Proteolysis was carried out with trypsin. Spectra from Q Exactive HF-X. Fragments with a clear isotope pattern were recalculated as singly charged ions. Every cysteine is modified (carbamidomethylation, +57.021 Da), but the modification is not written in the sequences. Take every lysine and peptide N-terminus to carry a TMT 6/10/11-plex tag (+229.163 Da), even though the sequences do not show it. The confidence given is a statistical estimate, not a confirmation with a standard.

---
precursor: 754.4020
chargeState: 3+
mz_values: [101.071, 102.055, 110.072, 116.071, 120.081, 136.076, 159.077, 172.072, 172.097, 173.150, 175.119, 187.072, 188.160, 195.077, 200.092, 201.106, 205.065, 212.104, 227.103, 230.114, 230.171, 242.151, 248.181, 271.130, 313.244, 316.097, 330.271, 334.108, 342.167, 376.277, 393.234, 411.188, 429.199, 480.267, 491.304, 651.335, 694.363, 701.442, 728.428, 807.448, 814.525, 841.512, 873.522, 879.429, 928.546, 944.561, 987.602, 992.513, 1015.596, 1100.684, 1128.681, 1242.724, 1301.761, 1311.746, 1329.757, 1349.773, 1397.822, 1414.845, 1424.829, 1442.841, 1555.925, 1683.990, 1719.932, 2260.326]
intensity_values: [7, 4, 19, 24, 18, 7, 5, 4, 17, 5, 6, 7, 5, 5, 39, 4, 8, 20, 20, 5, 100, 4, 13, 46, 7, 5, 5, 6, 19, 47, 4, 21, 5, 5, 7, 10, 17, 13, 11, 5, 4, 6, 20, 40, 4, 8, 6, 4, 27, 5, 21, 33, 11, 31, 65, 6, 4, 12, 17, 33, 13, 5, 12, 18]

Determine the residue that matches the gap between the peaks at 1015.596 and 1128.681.
A residue mass of 113.084, that of leucine or isoleucine (L/I), matches the observed gap of 113.085.

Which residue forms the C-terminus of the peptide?
P, that is, proline.

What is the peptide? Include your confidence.
GNKDAAINSLLQM(ox)GEEP (prob. 0.99)

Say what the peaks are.
101.071 -> imm(Q), 102.055 -> imm(E), 116.071 -> y1, 227.103 -> y2-H2O, 230.171 -> whole tag, 316.097 -> internal-M(ox)GE-H2O, 334.108 -> internal-M(ox)GE, 873.522 -> b4, 944.561 -> b5, 987.602 -> a6, 1015.596 -> b6, 1100.684 -> a7, 1128.681 -> b7, 1242.724 -> b8, 1301.761 -> a9, 1311.746 -> b9-H2O, 1329.757 -> b9, 1414.845 -> a10, 1424.829 -> b10-H2O, 1442.841 -> b10, 1555.925 -> b11, 1683.990 -> b12

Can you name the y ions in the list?
y1.